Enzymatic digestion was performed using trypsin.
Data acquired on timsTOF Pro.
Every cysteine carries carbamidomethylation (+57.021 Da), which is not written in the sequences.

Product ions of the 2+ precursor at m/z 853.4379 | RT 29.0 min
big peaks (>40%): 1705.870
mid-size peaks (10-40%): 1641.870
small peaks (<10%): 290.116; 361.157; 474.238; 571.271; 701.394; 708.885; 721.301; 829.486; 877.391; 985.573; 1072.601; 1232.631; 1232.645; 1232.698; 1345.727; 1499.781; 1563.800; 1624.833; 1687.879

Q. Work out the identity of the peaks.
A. 701.39 [y6], 829.49 [y7], 985.57 [y9], 1072.60 [y10], 1232.65 [y11], 1345.73 [y12], 708.89 [y13++], 1563.80 [y14], 290.12 [b3], 361.16 [b4], 474.24 [b5], 721.30 [b7], 877.39 [b9], 1705.87 [p]

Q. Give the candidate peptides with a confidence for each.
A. AAM[Oxidation]AICSGVKPTLNTR
Confidence in the match: 99%